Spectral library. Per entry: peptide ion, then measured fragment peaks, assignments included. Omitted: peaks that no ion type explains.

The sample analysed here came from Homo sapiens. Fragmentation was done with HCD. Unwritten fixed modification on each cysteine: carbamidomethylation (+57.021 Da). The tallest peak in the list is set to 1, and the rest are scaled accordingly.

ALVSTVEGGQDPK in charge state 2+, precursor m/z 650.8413
1. [129.10, 0.719] y1-H2O
2. [130.09, 0.144] y1-NH3
3. [147.11, 0.388] y1
4. [157.13, 0.650] a2
5. [185.13, 0.807] b2
6. [226.15, 0.146] y2-H2O
7. [244.17, 1.000] y2
8. [284.20, 0.148] b3
9. [358.14, 0.107] internal-GGQD
10. [359.19, 0.124] y3
11. [454.27, 0.089] b5-H2O
12. [544.27, 0.115] y5
13. [601.29, 0.415] y6
14. [730.34, 0.503] y7
15. [829.40, 0.250] y8
Certainty: 99%

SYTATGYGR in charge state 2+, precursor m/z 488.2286
1. [136.08, 0.188] immonium Y
2. [145.10, 0.028] internal-TA-CO
3. [158.09, 0.015] y1-NH3
4. [173.09, 0.066] internal-TA
5. [175.12, 0.029] y1
6. [215.11, 0.017] y2-NH3
7. [223.11, 1.000] a2
8. [232.14, 0.019] y2
9. [251.10, 0.214] b2
10. [334.14, 0.116] b3-H2O
11. [352.15, 0.081] b3
12. [354.18, 0.110] y7-H2O 2+
13. [395.21, 0.020] y3
14. [405.18, 0.033] b4-H2O
15. [435.71, 0.036] y8-H2O 2+
16. [452.22, 0.226] y4
17. [479.22, 0.067] prec-H2O 2+
18. [553.27, 0.435] y5
19. [606.30, 0.034] y6-H2O
20. [624.31, 0.399] y6
21. [707.35, 0.037] y7-H2O
22. [725.36, 0.813] y7
Certainty: 99%

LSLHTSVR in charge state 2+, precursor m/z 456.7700
1. [110.07, 0.466] immonium H
2. [158.09, 0.053] y1-NH3
3. [173.13, 0.225] a2
4. [175.12, 0.210] y1
5. [183.11, 0.034] b2-H2O
6. [201.12, 0.180] b2
7. [223.16, 0.048] internal-LH-CO
8. [239.11, 0.079] internal-HT
9. [251.15, 0.127] internal-LH
10. [257.16, 0.031] y2-NH3
11. [274.19, 0.038] y2
12. [291.16, 0.480] y5-H2O 2+
13. [296.20, 0.056] b3-H2O
14. [300.17, 0.835] y5 2+
15. [320.17, 0.046] internal-SLH-H2O
16. [338.18, 0.066] internal-SLH
17. [344.19, 0.013] y3-NH3
18. [347.70, 0.176] y6-H2O 2+
19. [356.71, 0.260] y6 2+
20. [361.22, 0.218] y3
21. [391.22, 0.141] y7-H2O 2+
22. [400.23, 0.474] y7 2+
23. [423.27, 0.073] a4
24. [425.21, 0.013] internal-HTSV
25. [444.26, 0.052] y4-H2O
26. [445.24, 0.034] y4-NH3
27. [447.76, 0.229] prec-H2O 2+
28. [451.27, 0.042] b4
29. [462.27, 1.000] y4
30. [581.32, 0.102] y5-H2O
31. [599.33, 0.844] y5
32. [694.40, 0.026] y6-H2O
33. [712.41, 0.286] y6
34. [720.41, 0.012] b7-H2O
35. [781.43, 0.032] y7-H2O
36. [782.42, 0.023] y7-NH3
37. [799.44, 0.261] y7
Certainty: 90%

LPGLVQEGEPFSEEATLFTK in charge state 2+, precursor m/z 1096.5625
1. [120.08, 0.135] immonium F
2. [129.10, 0.197] y1-H2O
3. [130.09, 0.069] y1-NH3
4. [147.11, 0.167] y1
5. [155.08, 0.236] internal-PG
6. [183.15, 0.079] a2
7. [201.09, 0.067] internal-EA
8. [211.14, 0.068] b2
9. [228.13, 0.065] internal-VQ
10. [248.16, 0.322] y2
11. [268.17, 0.928] b3
12. [284.12, 0.081] internal-GEP
13. [353.25, 0.581] a4
14. [367.23, 0.639] internal-PGLV
15. [381.25, 0.379] b4
16. [395.23, 0.467] y3
17. [452.32, 0.388] a5
18. [480.32, 0.355] b5
19. [495.29, 0.227] internal-PGLVQ
20. [508.31, 0.282] y4
21. [580.38, 0.068] a6
22. [590.25, 0.155] internal-PFSEE
23. [608.38, 0.193] b6
24. [609.36, 0.305] y5
25. [624.33, 0.237] internal-PGLVQE
26. [680.40, 0.226] y6
27. [737.42, 0.232] b7
28. [794.44, 0.079] b8
29. [809.44, 0.116] y7
30. [923.48, 0.675] b9
31. [1025.51, 0.149] y9
32. [1040.02, 0.387] y19 2+
33. [1088.05, 0.162] prec-NH3 2+
34. [1167.61, 0.138] b11
35. [1269.64, 1.000] y11
36. [1398.68, 0.062] y12
37. [1399.68, 0.070] y12 isotope
38. [1455.70, 0.578] y13
39. [1566.73, 0.066] b15-NH3
40. [1584.75, 0.289] y14
41. [1695.78, 0.195] y15-NH3
42. [1712.80, 0.288] y15
43. [1811.86, 0.201] y16
Certainty: 99%